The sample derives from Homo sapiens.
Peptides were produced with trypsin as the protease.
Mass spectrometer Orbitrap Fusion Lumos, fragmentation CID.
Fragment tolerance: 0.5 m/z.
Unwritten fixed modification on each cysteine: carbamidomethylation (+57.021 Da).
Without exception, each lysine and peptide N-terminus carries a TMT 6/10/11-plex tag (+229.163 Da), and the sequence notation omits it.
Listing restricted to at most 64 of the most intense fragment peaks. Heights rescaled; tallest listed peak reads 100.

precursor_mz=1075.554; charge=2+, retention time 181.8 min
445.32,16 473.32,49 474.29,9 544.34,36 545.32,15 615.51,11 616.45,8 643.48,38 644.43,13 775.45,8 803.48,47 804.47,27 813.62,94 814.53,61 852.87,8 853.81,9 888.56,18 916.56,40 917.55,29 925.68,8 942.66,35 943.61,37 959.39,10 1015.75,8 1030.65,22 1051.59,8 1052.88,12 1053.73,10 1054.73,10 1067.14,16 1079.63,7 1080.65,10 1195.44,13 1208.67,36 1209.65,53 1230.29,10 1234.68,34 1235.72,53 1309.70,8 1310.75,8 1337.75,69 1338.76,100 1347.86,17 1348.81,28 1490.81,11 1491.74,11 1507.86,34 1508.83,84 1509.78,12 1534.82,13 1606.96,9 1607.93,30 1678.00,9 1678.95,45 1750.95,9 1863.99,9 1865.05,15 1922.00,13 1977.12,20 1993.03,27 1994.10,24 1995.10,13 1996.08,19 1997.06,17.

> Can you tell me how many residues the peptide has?
The peptide has 17 residues.

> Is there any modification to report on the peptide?
No, nothing to report.

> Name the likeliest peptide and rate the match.
GGEAVCLYEEPVSELLR, probability 0.99

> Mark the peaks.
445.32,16[a_3] 473.32,49[b_3] 474.29,9[b_3 13C] 544.34,36[b_4] 545.32,15[b_4 13C] 615.51,11[a_5] 616.45,8[n/a] 643.48,38[b_5] 644.43,13[b_5 13C] 775.45,8[a_6] 803.48,47[b_6] 804.47,27[b_6 13C] 813.62,94[y_7] 814.53,61[y_7 13C] 852.87,8[n/a] 853.81,9[n/a] 888.56,18[a_7] 916.56,40[b_7] 917.55,29[b_7 13C] 925.68,8[n/a] 942.66,35[y_8] 943.61,37[n/a] 959.39,10[n/a] 1015.75,8[n/a] 1030.65,22[n/a] 1051.59,8[a_8] 1052.88,12[n/a] 1053.73,10[n/a] 1054.73,10[n/a] 1067.14,16[n/a] 1079.63,7[b_8] 1080.65,10[n/a] 1195.44,13[n/a] 1208.67,36[b_9] 1209.65,53[n/a] 1230.29,10[n/a] 1234.68,34[y_10] 1235.72,53[n/a] 1309.70,8[a_10] 1310.75,8[n/a] 1337.75,69[b_10] 1338.76,100[n/a] 1347.86,17[y_11] 1348.81,28[n/a] 1490.81,11[y_12-17] 1491.74,11[y_12-17 13C] 1507.86,34[y_12] 1508.83,84[n/a] 1509.78,12[n/a] 1534.82,13[n/a] 1606.96,9[y_13] 1607.93,30[n/a] 1678.00,9[y_14] 1678.95,45[n/a] 1750.95,9[n/a] 1863.99,9[y_16] 1865.05,15[n/a] 1922.00,13[n/a] 1977.12,20[n/a] 1993.03,27[n/a] 1994.10,24[n/a] 1995.10,13[n/a] 1996.08,19[n/a] 1997.06,17[n/a].

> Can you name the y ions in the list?
y7, y8, y10, y11, y12, y13, y14 and y16.

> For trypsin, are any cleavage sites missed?
Missed cleavages: none.